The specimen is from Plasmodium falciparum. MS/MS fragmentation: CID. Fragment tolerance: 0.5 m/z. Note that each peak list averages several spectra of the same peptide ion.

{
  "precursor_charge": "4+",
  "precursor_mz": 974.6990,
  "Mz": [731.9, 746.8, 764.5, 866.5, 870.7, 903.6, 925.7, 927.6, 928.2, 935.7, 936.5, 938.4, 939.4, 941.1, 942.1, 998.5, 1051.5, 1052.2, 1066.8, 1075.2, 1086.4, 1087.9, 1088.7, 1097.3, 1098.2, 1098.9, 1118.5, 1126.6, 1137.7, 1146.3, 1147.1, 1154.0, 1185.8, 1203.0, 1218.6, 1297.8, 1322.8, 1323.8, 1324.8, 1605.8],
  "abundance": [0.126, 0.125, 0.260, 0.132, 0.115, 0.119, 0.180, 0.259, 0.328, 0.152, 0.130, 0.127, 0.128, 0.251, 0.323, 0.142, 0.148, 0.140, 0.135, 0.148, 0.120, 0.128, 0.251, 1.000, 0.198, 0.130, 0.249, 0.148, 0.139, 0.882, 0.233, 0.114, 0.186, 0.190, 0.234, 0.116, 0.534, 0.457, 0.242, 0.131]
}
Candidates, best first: {"DKWLMNESNMNELPENIKDEYVSYLC[+57.0215]S[+79.9663]PLKR": "75%", "DKWLMNESNMNELPENIKDEYVS[+79.9663]YLC[+57.0215]SPLKR": "10%"}
The doubt is over which residue is modified.
Labelled peaks (first sequence): b12++ at 746.8; y18+++ at 764.5; y17-H2O++ at 1088.7; y17++ or y18-H3PO4++ at 1097.3; b9+ at 1118.5; y18++ at 1146.3; y19++ at 1203.0; y29+++ or y20-H3PO4++ at 1218.6; b21++ at 1297.8; b13+ at 1605.8